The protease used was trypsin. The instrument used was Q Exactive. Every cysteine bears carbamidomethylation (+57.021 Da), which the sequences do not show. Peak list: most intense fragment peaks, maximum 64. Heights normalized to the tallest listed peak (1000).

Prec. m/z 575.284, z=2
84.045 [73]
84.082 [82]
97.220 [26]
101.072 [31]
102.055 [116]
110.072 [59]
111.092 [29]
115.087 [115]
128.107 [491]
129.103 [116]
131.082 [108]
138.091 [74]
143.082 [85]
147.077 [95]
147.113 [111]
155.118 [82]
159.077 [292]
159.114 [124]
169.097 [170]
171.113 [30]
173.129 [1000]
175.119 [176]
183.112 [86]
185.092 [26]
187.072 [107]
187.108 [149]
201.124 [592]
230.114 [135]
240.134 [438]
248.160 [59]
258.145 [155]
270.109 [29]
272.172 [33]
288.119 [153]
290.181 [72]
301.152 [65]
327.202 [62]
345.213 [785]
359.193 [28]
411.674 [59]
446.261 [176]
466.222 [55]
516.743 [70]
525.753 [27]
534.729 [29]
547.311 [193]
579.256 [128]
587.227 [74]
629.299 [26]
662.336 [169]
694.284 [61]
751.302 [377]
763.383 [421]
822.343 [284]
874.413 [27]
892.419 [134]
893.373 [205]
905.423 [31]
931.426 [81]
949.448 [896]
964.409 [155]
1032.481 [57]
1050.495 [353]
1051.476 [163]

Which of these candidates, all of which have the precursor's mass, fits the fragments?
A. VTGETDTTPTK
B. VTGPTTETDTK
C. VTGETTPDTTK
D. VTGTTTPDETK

A

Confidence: confident
Peak assignments: 84.05 (immonium E-H2O), 84.08 (immonium K-NH3), 102.06 (immonium E), 129.10 (y1-H2O), 131.08 (int(TG-CO)), 147.11 (y1), 159.08 (int(TG)), 173.13 (a2), 183.11 (b2-H2O), 187.07 (int(GE)), 201.12 (b2), 240.13 (b3-H2O), 248.16 (y2), 258.15 (b3), 270.11 (int(TGE-H2O)), 288.12 (int(TGE)), 327.20 (y3-H2O), 345.21 (y3), 446.26 (y4), 466.22 (y9-H2O++), 516.74 (y10-H2O++), 525.75 (y10++), 547.31 (y5), 662.34 (y6), 763.38 (y7), 874.41 (y8-H2O), 892.42 (y8), 949.45 (y9), 1032.48 (y10-H2O), 1050.50 (y10)